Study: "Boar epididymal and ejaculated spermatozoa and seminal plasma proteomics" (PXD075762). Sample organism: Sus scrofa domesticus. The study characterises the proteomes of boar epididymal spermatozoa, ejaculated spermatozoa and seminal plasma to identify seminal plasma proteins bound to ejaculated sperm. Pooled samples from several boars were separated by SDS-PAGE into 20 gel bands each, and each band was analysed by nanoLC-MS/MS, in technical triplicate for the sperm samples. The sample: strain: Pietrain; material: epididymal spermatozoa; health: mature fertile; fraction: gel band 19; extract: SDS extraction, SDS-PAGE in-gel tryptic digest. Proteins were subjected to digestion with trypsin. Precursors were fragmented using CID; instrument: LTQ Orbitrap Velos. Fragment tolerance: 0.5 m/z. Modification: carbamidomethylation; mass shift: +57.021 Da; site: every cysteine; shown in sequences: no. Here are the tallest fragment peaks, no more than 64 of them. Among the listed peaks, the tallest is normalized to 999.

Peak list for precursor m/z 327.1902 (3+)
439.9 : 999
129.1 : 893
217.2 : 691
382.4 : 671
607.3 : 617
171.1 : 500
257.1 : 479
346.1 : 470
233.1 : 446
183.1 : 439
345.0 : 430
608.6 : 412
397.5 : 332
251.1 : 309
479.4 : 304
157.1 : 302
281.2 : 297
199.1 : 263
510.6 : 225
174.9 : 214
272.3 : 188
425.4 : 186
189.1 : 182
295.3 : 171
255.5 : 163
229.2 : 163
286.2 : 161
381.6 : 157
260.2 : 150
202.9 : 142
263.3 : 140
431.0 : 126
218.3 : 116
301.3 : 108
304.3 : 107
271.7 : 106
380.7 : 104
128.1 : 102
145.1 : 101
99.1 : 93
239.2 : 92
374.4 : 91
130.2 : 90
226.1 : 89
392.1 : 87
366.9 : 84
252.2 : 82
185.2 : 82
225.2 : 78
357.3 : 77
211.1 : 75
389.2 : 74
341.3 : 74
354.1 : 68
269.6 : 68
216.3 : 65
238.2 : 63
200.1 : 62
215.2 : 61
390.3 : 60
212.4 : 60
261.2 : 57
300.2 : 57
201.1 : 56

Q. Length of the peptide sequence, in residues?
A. Its length is 9 residues.

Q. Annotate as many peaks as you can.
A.
y2 +LK: 260.2
y3 +H: 397.5
y4 +I: 510.6
y4+++: 171.1
y5 +P: 607.3
y5++: 304.3
y6++ +V: 354.1
y7++ +G: 382.4
y8++ +D: 439.9
b2 +TD: 217.2
b2-H2O or y3++: 199.1

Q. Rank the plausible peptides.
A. TDGVPIHLK, probability 99%

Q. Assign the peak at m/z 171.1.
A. At m/z 171.1 the ion is y4+++, which denotes the last 4 residues (IHLK), charge 3+.

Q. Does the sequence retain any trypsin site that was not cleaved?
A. No missed sites.